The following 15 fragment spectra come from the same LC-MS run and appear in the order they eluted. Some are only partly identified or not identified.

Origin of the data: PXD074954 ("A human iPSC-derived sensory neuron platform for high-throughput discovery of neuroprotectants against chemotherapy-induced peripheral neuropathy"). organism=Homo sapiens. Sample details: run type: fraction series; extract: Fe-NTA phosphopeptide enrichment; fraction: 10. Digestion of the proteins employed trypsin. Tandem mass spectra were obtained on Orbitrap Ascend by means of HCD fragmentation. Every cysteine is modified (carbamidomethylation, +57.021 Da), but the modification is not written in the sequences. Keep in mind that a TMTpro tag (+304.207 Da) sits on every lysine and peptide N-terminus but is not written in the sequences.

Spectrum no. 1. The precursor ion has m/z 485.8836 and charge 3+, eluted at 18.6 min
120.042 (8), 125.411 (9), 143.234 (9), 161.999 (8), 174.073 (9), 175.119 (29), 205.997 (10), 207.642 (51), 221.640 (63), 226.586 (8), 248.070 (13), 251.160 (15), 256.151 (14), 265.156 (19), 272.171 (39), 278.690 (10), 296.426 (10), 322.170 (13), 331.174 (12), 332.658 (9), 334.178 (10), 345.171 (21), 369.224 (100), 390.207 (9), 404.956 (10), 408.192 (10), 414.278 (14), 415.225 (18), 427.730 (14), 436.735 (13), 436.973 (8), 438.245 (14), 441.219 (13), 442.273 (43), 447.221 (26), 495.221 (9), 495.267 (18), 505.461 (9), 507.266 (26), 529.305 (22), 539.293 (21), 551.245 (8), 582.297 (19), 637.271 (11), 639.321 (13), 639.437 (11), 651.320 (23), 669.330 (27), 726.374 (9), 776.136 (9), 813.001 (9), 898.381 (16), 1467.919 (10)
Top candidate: HSCSGSS(ph)PPR, good, 95%
Assigned peaks: [(175.12, "y1 +R"), (272.17, "y2 +P"), (369.22, "y3 +P"), (442.27, "b1 +H"), (221.64, "b1 2+"), (529.31, "b2 +S"), (265.16, "b2 2+"), (345.17, "b3 2+ +C"), (438.25, "y4-H3PO4"), (582.30, "y6-H3PO4"), (669.33, "y7-H3PO4"), (256.15, "b2-H2O 2+"), (408.19, "b5-H2O 2+"), (495.22, "b7-H3PO4 2+"), (414.28, "a1"), (248.07, "int(SC)")]

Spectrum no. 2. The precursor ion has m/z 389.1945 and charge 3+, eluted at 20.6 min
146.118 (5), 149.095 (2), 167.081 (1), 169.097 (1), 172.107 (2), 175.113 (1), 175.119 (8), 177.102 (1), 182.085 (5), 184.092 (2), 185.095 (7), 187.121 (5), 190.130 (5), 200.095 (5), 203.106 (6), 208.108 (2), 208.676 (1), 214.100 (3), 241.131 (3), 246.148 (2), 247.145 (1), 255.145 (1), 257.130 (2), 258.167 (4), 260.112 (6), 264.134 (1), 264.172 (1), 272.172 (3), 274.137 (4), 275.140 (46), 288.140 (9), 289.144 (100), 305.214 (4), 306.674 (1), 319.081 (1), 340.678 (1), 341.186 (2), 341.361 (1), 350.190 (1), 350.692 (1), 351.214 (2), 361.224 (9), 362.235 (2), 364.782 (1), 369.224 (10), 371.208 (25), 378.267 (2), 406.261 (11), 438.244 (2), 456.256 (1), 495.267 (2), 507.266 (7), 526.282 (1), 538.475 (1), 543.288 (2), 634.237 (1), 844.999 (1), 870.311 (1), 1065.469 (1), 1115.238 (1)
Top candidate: T(ph)HSSPPR, tentative, 45%; alternatively THS(ph)SPPR, tentative, 40%
Assigned peaks under the best match: [(175.12, "y1 +R"), (272.17, "y2 +P"), (369.22, "y3 +P"), (456.26, "y4 +S"), (543.29, "y5 +S"), (340.68, "y6 2+ +H"), (255.15, "y2-NH3"), (351.21, "y3-H2O"), (438.24, "y4-H2O"), (306.67, "b3-H3PO4 2+"), (350.19, "b4-H3PO4 2+"), (305.21, "whole tag")]

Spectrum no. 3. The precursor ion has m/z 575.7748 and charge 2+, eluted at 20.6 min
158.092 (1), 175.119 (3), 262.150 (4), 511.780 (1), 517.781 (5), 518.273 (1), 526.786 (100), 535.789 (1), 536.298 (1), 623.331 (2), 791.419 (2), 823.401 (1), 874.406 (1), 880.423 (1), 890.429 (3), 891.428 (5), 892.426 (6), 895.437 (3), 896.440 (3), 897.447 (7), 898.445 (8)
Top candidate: SGSSVS(ph)SR, good, 90%
Assigned peaks: [(175.12, "y1 +R"), (262.15, "y2 +S"), (536.30, "b3 +SGS"), (623.33, "b4 +S"), (158.09, "y1-NH3"), (791.42, "b6-H3PO4"), (526.79, "p-H3PO4 2+")]

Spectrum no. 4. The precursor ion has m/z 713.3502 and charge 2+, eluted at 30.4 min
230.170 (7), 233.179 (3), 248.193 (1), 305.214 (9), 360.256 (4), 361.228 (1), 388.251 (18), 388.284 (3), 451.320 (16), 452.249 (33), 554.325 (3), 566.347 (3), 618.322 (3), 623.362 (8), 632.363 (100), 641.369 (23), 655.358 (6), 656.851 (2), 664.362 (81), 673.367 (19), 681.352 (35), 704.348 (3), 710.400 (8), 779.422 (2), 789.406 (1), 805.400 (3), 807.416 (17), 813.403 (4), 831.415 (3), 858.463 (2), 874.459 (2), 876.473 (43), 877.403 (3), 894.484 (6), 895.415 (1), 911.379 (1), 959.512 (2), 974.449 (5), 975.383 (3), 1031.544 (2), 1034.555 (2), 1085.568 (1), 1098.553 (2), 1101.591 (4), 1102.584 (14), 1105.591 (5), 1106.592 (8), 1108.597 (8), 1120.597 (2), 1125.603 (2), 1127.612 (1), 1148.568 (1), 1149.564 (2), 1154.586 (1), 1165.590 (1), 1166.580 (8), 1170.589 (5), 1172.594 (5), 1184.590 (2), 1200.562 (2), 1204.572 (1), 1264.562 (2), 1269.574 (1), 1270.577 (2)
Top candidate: M(ox)PS(ph)SGDK, firm, 98%
Assigned peaks: [(451.32, "y1 +K"), (566.35, "y2 +D"), (623.36, "y3 +G"), (710.40, "y4 +S"), (877.40, "y5 +S(ph)"), (974.45, "y6 +P"), (452.25, "b1 +M(ox)"), (975.38, "b6"), (779.42, "y5-H3PO4"), (876.47, "y6-H3PO4"), (618.32, "b3-H3PO4"), (911.38, "b6-CH4SO"), (664.36, "p-H3PO4 2+"), (681.35, "p-CH4SO 2+"), (704.35, "p-H2O 2+"), (305.21, "whole tag")]

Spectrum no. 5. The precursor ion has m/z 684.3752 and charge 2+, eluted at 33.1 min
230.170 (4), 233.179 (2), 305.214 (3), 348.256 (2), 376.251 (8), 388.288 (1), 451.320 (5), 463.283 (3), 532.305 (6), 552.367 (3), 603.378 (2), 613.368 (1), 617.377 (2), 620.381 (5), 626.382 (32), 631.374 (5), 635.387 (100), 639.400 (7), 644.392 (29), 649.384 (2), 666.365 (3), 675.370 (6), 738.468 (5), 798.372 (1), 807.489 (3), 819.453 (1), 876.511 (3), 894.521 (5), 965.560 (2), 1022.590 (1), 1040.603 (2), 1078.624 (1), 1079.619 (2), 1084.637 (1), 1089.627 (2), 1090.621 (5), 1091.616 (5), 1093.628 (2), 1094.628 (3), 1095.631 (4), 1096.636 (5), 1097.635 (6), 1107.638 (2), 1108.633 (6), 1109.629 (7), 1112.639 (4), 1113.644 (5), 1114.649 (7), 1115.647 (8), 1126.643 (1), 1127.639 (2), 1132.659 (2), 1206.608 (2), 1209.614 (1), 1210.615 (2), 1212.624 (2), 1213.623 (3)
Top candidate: ASS(ph)VSTK, firm, 98%
Assigned peaks: [(451.32, "y1 +K"), (552.37, "y2 +T"), (639.40, "y3 +S"), (738.47, "y4 +V"), (376.25, "b1 +A"), (463.28, "b2 +S"), (807.49, "y5-H3PO4"), (894.52, "y6-H3PO4"), (532.31, "b3-H3PO4"), (631.37, "b4-H3PO4"), (798.37, "b5-H2O"), (819.45, "b6-H3PO4"), (348.26, "a1"), (635.39, "p-H3PO4 2+"), (675.37, "p-H2O 2+"), (305.21, "whole tag")]

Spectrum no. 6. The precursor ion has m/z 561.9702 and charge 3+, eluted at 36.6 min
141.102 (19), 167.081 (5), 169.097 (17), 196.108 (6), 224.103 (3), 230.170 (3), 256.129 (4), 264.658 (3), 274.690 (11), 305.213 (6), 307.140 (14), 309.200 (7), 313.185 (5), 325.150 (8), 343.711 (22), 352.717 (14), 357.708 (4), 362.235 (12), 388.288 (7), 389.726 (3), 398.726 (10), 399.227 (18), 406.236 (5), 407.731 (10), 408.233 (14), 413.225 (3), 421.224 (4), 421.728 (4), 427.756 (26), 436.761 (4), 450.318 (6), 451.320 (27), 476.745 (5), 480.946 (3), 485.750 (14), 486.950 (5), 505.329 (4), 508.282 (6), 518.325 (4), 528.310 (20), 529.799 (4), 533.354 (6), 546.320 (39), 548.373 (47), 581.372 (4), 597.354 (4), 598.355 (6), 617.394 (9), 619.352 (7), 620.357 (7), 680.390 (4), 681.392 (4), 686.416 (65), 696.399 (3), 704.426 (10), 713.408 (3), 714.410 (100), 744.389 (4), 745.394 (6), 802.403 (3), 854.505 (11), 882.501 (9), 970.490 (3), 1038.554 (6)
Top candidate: GPSPAPASS(ph)PK, firm, 98%
Assigned peaks: [(451.32, "y1 +K"), (548.37, "y2 +P"), (274.69, "y2 2+"), (802.40, "y4 +SS(ph)"), (970.49, "y6 +PA"), (485.75, "y6 2+"), (362.24, "b1 +G"), (546.32, "b3 +PS"), (714.41, "b5 +PA"), (882.50, "b7 +PA"), (617.39, "y3-H3PO4"), (309.20, "y3-H3PO4 2+"), (704.43, "y4-H3PO4"), (352.72, "y4-H3PO4 2+"), (436.76, "y6-H3PO4 2+"), (476.75, "y6-H2O 2+"), (528.31, "b3-H2O"), (696.40, "b5-H2O"), (1038.55, "b9-H3PO4"), (518.33, "a3"), (686.42, "a5"), (854.51, "a7"), (141.10, "int(PA-CO)"), (169.10, "int(PA)"), (256.13, "int(SPA)"), (305.21, "whole tag")]

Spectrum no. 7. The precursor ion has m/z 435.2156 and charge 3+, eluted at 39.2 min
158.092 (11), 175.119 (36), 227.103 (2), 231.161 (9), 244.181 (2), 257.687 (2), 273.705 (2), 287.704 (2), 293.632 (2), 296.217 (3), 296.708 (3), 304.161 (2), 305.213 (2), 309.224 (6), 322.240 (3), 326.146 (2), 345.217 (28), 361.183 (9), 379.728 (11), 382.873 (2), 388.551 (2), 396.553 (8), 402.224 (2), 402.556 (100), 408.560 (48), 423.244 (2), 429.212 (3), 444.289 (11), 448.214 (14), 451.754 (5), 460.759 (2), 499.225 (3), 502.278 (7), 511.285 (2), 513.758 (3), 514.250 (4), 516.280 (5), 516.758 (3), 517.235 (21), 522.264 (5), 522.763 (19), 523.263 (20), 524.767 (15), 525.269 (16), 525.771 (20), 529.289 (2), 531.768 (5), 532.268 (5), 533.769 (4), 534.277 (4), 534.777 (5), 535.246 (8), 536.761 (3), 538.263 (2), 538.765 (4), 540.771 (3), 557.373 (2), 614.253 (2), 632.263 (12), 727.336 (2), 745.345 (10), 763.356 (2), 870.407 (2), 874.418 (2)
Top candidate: RLDS(ph)SGER, firm, 99%
Assigned peaks: [(175.12, "y1 +R"), (304.16, "y2 +E"), (361.18, "y3 +G"), (448.21, "y4 +S"), (231.16, "b1 2+ +R"), (287.70, "b2 2+ +L"), (345.22, "b3 2+ +D"), (158.09, "y1-NH3"), (517.24, "y5-H3PO4"), (632.26, "y6-H3PO4"), (745.35, "y7-H3PO4"), (557.37, "b2-NH3"), (379.73, "b4-H3PO4 2+"), (423.24, "b5-H3PO4 2+"), (451.75, "b6-H3PO4 2+"), (516.28, "b7-H3PO4 2+"), (402.56, "p-H3PO4 3+"), (429.21, "p-H2O 3+"), (305.21, "whole tag")]

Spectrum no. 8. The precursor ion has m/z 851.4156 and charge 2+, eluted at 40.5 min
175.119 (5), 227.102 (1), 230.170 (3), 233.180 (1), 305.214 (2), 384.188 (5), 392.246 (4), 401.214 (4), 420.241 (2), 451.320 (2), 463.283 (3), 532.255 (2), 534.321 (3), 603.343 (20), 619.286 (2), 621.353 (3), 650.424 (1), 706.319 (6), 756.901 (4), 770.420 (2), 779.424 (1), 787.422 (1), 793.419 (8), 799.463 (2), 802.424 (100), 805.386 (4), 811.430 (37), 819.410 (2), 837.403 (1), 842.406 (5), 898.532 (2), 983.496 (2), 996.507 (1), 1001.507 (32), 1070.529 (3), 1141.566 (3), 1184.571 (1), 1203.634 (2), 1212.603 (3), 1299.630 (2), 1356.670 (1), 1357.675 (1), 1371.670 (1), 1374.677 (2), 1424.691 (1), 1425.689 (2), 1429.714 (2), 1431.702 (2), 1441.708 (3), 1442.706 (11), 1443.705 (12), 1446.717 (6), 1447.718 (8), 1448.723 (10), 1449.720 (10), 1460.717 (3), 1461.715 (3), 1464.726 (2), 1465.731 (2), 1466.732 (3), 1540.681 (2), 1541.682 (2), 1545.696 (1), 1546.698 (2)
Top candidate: SAAS(ph)PVVSSMPER, firm, 99%
Assigned peaks: [(175.12, "y1 +R"), (401.21, "y3 +PE"), (532.26, "y4 +M"), (619.29, "y5 +S"), (706.32, "y6 +S"), (805.39, "y7 +V"), (1001.51, "y9 +PV"), (392.25, "b1 +S"), (463.28, "b2 +A"), (534.32, "b3 +A"), (996.51, "b7"), (384.19, "y3-NH3"), (983.50, "y9-H2O"), (1070.53, "y10-H3PO4"), (1141.57, "y11-H3PO4"), (1212.60, "y12-H3PO4"), (603.34, "b4-H3PO4"), (799.46, "b6-H3PO4"), (898.53, "b7-H3PO4"), (1203.63, "b10-H3PO4"), (802.42, "p-H3PO4 2+"), (842.41, "p-H2O 2+"), (227.10, "int(PE)"), (305.21, "whole tag")]

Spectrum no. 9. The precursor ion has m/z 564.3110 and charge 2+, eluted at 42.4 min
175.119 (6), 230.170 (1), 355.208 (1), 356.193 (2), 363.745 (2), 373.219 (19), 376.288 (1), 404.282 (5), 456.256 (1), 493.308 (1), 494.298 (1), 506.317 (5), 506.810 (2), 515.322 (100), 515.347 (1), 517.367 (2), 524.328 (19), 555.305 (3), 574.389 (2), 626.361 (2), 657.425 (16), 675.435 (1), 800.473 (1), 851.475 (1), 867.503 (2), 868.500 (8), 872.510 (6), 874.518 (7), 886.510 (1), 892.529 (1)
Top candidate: VLGT(ph)PTR, firm, 98%
Assigned peaks: [(175.12, "y1 +R"), (373.22, "y3 +PT"), (404.28, "b1 +V"), (517.37, "b2 +L"), (574.39, "b3 +G"), (355.21, "y3-H2O"), (356.19, "y3-NH3"), (456.26, "y4-H3PO4"), (626.36, "y6-H3PO4"), (657.43, "b4-H3PO4"), (376.29, "a1"), (515.32, "p-H3PO4 2+"), (555.31, "p-H2O 2+")]

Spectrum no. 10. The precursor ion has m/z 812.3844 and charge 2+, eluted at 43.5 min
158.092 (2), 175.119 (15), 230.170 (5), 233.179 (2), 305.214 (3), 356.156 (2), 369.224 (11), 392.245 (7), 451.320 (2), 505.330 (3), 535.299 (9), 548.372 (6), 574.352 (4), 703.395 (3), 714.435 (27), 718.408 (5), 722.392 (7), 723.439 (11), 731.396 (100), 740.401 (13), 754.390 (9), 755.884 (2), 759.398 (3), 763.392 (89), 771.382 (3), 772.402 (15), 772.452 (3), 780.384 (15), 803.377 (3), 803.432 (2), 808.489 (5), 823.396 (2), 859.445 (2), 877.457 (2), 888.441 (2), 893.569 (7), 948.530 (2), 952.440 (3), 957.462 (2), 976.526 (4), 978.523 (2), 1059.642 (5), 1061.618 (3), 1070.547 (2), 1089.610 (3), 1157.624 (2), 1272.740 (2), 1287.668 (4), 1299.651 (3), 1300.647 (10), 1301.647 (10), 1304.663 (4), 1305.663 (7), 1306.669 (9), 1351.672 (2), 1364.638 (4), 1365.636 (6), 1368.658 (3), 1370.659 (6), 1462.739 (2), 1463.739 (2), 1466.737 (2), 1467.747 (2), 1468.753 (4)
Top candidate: SLS(ph)ESSVIM(ox)DR, firm, 99%
Assigned peaks: [(175.12, "y1 +R"), (823.40, "y7"), (952.44, "y8 +E"), (392.25, "b1 +S"), (505.33, "b2 +L"), (158.09, "y1-NH3"), (759.40, "y7-CH4SO"), (888.44, "y8-CH4SO"), (574.35, "b3-H3PO4"), (703.40, "b4-H3PO4"), (877.46, "b6-H3PO4"), (976.53, "b7-H3PO4"), (1089.61, "b8-H3PO4"), (1351.67, "b10-H3PO4"), (763.39, "p-H3PO4 2+"), (780.38, "p-CH4SO 2+"), (803.38, "p-H2O 2+"), (305.21, "whole tag")]

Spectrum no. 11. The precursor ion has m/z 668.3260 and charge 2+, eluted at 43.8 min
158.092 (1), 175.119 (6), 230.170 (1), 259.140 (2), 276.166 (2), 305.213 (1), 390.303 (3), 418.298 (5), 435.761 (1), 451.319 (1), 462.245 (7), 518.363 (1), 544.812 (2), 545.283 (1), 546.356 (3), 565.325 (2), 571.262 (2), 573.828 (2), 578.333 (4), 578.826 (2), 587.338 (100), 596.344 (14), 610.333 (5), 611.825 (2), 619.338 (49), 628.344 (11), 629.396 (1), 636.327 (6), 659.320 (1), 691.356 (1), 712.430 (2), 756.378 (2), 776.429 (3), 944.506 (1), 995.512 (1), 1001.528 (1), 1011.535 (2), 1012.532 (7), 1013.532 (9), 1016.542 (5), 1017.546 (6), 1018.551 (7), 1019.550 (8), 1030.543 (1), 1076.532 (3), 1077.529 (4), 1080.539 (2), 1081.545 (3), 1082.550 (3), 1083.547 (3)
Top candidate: IQM(ox)T(ph)WTR, firm, 99%
Assigned peaks: [(175.12, "y1 +R"), (276.17, "y2 +T"), (462.25, "y3 +W"), (418.30, "b1 +I"), (546.36, "b2 +Q"), (158.09, "y1-NH3"), (259.14, "y2-NH3"), (545.28, "y4-H3PO4"), (629.40, "b3-CH4SO"), (776.43, "b4-H3PO4"), (390.30, "a1"), (518.36, "a2"), (619.34, "p-H3PO4 2+"), (636.33, "p-CH4SO 2+"), (659.32, "p-H2O 2+"), (305.21, "whole tag")]

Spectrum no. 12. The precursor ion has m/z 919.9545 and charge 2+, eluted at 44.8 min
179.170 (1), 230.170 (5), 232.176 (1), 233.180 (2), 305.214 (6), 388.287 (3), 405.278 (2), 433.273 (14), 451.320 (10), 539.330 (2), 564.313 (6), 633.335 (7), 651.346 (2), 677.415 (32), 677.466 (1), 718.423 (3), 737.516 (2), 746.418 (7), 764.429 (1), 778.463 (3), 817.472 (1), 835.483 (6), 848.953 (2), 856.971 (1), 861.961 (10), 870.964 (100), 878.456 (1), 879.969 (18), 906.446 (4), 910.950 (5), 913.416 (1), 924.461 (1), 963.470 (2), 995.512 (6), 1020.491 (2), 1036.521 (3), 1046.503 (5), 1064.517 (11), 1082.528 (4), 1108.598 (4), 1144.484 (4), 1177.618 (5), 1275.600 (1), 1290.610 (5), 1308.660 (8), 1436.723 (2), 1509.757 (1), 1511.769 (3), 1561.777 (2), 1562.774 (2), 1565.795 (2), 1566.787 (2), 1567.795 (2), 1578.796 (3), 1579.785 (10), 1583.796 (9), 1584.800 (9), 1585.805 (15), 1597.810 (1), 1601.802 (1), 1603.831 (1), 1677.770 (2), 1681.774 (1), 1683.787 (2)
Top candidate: QMS(ph)LCGTPEK, firm, 99%
Assigned peaks: [(451.32, "y1 +K"), (677.42, "y3 +PE"), (778.46, "y4 +T"), (835.48, "y5 +G"), (995.51, "y6 +C"), (1108.60, "y7 +L"), (1275.60, "y8 +S(ph)"), (433.27, "b1 +Q"), (564.31, "b2 +M"), (817.47, "y5-H2O"), (1177.62, "y8-H3PO4"), (1308.66, "y9-H3PO4"), (633.34, "b3-H3PO4"), (746.42, "b4-H3PO4"), (906.45, "b5-H3PO4"), (963.47, "b6-H3PO4"), (1064.52, "b7-H3PO4"), (1144.48, "b7-H2O"), (1290.61, "b9-H3PO4"), (405.28, "a1"), (870.96, "p-H3PO4 2+"), (910.95, "p-H2O 2+"), (305.21, "whole tag")]

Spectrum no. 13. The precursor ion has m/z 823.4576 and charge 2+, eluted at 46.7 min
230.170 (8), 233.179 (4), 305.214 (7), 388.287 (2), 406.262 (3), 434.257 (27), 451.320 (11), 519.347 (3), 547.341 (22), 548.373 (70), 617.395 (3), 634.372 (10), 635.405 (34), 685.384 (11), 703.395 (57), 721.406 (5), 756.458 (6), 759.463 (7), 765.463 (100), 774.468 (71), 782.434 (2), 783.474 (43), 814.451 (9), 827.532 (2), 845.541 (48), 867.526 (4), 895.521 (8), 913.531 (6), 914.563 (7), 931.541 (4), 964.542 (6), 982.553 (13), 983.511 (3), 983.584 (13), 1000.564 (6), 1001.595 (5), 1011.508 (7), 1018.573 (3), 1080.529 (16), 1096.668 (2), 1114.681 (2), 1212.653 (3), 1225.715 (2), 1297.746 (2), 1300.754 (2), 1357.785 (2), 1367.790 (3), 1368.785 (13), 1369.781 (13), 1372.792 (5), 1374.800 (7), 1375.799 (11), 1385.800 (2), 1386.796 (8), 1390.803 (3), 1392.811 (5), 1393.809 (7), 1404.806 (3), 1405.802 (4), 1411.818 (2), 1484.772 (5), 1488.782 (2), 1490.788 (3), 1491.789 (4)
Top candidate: ELSS(ph)PISPK, firm, 99%
Assigned peaks: [(451.32, "y1 +K"), (548.37, "y2 +P"), (635.41, "y3 +S"), (845.54, "y5 +PI"), (1212.65, "y8 +LSS(ph)"), (434.26, "b1 +E"), (547.34, "b2 +L"), (634.37, "b3 +S"), (1011.51, "b6 +S(ph)PI"), (617.40, "y3-H2O"), (827.53, "y5-H2O"), (914.56, "y6-H3PO4"), (1001.60, "y7-H3PO4"), (1114.68, "y8-H3PO4"), (703.40, "b4-H3PO4"), (913.53, "b6-H3PO4"), (1000.56, "b7-H3PO4"), (1080.53, "b7-H2O"), (406.26, "a1"), (519.35, "a2"), (983.51, "a6"), (774.47, "p-H3PO4 2+"), (814.45, "p-H2O 2+"), (305.21, "whole tag")]

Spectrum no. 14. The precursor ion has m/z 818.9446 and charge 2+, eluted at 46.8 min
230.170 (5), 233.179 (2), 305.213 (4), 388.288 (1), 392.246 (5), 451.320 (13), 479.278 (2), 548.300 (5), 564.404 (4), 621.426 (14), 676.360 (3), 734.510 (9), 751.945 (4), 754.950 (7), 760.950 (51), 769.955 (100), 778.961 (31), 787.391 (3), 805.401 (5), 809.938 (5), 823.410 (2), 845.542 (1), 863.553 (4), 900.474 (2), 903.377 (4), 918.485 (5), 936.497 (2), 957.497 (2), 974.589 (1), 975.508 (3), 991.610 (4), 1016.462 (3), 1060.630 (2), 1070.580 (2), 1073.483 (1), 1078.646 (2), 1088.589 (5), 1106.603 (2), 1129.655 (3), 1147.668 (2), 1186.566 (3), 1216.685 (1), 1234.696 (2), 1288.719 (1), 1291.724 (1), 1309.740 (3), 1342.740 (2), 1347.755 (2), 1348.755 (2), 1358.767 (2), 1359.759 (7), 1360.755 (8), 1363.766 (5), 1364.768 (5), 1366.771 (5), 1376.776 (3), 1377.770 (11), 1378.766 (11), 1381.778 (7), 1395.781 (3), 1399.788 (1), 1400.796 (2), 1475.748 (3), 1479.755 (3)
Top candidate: SSS(ph)QELGLK, good, 90%; alternatively SS(ph)SQELGLK, speculative, 5%
Assigned peaks under the best match: [(451.32, "y1 +K"), (564.40, "y2 +L"), (621.43, "y3 +G"), (734.51, "y4 +L"), (863.55, "y5 +E"), (991.61, "y6 +Q"), (392.25, "b1 +S"), (479.28, "b2 +S"), (903.38, "b5 +S(ph)QE"), (1016.46, "b6 +L"), (1073.48, "b7 +G"), (1186.57, "b8 +L"), (845.54, "y5-H2O"), (974.59, "y6-NH3"), (1060.63, "y7-H3PO4"), (1147.67, "y8-H3PO4"), (548.30, "b3-H3PO4"), (676.36, "b4-H3PO4"), (805.40, "b5-H3PO4"), (918.49, "b6-H3PO4"), (975.51, "b7-H3PO4"), (1088.59, "b8-H3PO4"), (769.96, "p-H3PO4 2+"), (809.94, "p-H2O 2+"), (305.21, "whole tag")]

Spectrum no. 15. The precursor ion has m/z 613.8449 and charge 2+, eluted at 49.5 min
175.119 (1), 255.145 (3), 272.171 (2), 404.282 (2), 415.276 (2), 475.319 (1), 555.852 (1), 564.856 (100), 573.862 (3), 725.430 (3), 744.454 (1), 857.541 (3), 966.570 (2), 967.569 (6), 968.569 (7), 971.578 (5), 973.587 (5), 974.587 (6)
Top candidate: VATVS(ph)LPR, fair, 65%; alternatively VAT(ph)VSLPR, speculative, 35%
Assigned peaks under the best match: [(175.12, "y1 +R"), (272.17, "y2 +P"), (404.28, "b1 +V"), (475.32, "b2 +A"), (255.15, "y2-NH3"), (725.43, "y7-H3PO4"), (744.45, "b5-H3PO4"), (857.54, "b6-H3PO4"), (564.86, "p-H3PO4 2+")]